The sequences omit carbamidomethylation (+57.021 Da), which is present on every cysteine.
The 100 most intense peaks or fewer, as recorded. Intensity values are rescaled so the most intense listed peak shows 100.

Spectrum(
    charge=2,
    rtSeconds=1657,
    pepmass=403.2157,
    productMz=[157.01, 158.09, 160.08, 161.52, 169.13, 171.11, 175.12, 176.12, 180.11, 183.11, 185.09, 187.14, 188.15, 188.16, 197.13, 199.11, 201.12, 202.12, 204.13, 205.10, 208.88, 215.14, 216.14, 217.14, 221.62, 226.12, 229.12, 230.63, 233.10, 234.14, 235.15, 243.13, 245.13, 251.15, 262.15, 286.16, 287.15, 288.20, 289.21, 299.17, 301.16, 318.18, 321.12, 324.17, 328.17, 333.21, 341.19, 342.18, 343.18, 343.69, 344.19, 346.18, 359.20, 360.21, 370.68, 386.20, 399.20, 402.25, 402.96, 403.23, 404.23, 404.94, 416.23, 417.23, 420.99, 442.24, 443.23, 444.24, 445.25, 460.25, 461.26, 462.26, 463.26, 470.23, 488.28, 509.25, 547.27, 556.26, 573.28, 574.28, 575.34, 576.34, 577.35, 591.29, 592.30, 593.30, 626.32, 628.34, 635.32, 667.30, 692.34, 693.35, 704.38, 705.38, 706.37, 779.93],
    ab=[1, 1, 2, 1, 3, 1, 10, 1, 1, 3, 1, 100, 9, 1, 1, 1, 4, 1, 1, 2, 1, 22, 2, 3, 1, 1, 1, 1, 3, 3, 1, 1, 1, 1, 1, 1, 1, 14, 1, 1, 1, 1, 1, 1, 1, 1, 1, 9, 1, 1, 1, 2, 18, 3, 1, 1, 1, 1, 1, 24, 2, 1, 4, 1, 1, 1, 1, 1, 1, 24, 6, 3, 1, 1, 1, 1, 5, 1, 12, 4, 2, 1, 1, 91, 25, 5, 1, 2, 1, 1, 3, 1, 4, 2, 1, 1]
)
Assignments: y1-NH3+ = 158.09; int. TP-CO = 171.11; y1+ = 175.12; y1+ isotope = 176.12; int. PS = 185.09; a2+ = 187.14; a2+ isotope = 188.15; b2-H2O+ = 197.13; int. TP = 199.11; int. MT-CO = 205.10; b2+ = 215.14; b2+ isotope = 216.14; int. LM-CO = 217.14; y4-H2O++ = 221.62; y4++ = 230.63; int. MT = 233.10; int. LM = 245.13; y2+ = 262.15; y5-H2O++ = 287.15; b3-H2O+ = 328.17; y3-H2O+ = 341.19; y3-NH3+ = 342.18; y3-NH3+ isotope = 343.18; y6-H2O++ = 343.69; y6-H2O++ isotope = 344.19; b3+ = 346.18; y3+ = 359.20; y3+ isotope = 360.21; y4-H2O+ = 442.24; y4-NH3+ = 443.23; y4+ = 460.25; y4+ isotope = 461.26; y4+ 2nd isotope = 462.26; y4+ 3rd isotope = 463.26; y5-H2O+ = 573.28; y5-H2O+ isotope = 574.28; y5+ = 591.29; y5+ isotope = 592.30; y5+ 2nd isotope = 593.30; y6+ = 704.38; y6+ isotope = 705.38
Putative peptide: TLMTPSR
Est. probability: 0.99
Elemental formula: C33H60N10O11S
Theoretical neutral mass: 804.4164 Da
Error: +0.6 ppm
Explained intensity: 79%
Bonds covered: 6 of 6
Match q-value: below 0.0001
Protein: Cytochrome c peroxidase (cpx, O66533)
Residues: 184-190
Neutral mass: 804.417 Da
Residues whose order the peaks leave open: none

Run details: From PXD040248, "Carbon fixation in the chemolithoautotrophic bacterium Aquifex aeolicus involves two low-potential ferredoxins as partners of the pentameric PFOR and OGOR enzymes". Taxon: Aquifex aeolicus. The sample: strain: VF5; material: cells; medium: SME mineral medium with thiosulfate under H2/CO2; time: late exponential phase; extract: total protein extract (5% SDS), S-Trap digestion. The digesting enzyme was trypsin. Instrument used: Q Exactive. Fragmentation used: HCD.